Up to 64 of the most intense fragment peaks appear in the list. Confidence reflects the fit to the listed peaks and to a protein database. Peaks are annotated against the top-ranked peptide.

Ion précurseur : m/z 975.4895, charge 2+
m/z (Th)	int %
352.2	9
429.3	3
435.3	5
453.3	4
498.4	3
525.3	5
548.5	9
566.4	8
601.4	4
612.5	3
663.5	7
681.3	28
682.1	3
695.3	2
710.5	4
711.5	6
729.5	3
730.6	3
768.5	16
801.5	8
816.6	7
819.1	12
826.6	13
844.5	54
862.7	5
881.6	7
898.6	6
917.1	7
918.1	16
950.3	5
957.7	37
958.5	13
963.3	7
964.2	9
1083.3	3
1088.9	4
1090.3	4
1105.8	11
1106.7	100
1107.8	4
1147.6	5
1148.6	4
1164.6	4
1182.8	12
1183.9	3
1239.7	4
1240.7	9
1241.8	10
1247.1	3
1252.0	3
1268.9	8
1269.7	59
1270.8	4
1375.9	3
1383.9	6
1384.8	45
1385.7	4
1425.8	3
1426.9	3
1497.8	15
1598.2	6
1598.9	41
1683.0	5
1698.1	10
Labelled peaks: y4 525.3, y6 +GE 711.5, y7 +G 768.5, y8 +L 881.6, y10 +PQ 1106.7, y11 +Y 1269.7, y12 +D 1384.8, y13 +L 1497.8, y14 +T 1598.9, y15 +V 1698.1, y16^2+ +H 918.1, b3 +DHV 352.2, b4 +T 453.3, b5 +L 566.4, b6 +D 681.3, b7 +Y 844.5, b10 +PQL 1182.8, b11 +G 1239.7, b13 +GE 1425.8, b15 +QE 1683.0, b16^2+ +L 898.6, b4-H2O 435.3, b5-H2O 548.5, b6-H2O 663.5, b7-H2O 826.6, b10-H2O 1164.6, a7 816.6, y10 isotope 1107.8, b10 isotope 1183.9, y11 isotope 1270.8, y12 isotope 1385.7, b13 isotope 1426.9
Candidates:
- DHVTLDYPQLGGEQELK(+8) - 99%
PTMs: a heavy SILAC label on K17; Chemical formula: C79[13C]6H132N20[15N]2O30; Monoisotopic mass: 1948.9622 Da; Precursor error: +1.2 ppm; Matched intensity: 71%; Backbone bonds with an ion: 13 of 16; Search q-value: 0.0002; From protein: cysteine desulfurase (NWMN_1524, A0A0H3KD37); Protein positions: 215-231; Stretches of unproven order: P8-Q9, G12-E13, Q14-E15

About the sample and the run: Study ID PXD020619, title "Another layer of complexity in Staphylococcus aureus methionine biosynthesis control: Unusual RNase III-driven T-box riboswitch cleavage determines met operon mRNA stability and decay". In terms of species, the sample is from Staphylococcus aureus subsp. aureus str. Newman. The sample: strain: Newman; material: cells; medium: chemically defined medium without methionine; treatment: methionine addition after methionine deprivation; dose: 10 mM methionine. Peptides were generated by digestion with trypsin. Expect fragment mass errors of up to 0.5 m/z.